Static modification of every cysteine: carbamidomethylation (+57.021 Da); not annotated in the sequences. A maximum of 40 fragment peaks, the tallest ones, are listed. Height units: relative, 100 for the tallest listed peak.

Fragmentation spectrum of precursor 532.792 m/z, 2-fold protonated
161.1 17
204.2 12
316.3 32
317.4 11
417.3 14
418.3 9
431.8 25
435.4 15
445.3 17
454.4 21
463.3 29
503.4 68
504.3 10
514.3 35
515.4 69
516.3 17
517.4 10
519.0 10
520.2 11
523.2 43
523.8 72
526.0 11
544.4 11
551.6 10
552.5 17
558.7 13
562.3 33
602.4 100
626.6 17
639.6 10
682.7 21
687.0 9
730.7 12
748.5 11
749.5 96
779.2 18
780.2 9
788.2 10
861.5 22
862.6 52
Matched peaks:
| m/z | ion |
|---|---|
| 204.2 | y2+ |
| 316.3 | b3+ |
| 431.8 | y7++ |
| 445.3 | b4-H2O+ |
| 463.3 | b4+ |
| 503.4 | y4+ |
| 504.3 | y4+ iso1 |
| 523.8 | precursor-H2O++ |
| 544.4 | b5-H2O+ |
| 562.3 | b5+ |
| 602.4 | y5+ |
| 748.5 | b6+ |
| 749.5 | y6+ |
| 861.5 | b7+ |
| 862.6 | y7+ |
Peptide: SDLFVWIGK (0.99)
Formula: C52H77N11O13
Theoretical neutral mass: 1063.5702 Da
Matched intensity: 57%
Backbone bonds with an ion: 6 of 8
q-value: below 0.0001

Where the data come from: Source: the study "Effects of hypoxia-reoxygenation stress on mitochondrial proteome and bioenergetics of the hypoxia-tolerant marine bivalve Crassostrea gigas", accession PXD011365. Organism: Magallana gigas. Sample conditions: material: gill mitochondria; extract: phosphoprotein-enriched mitochondrial proteins. Digestion: trypsin. Fragments were measured at unit resolution, so match them within 0.5 m/z.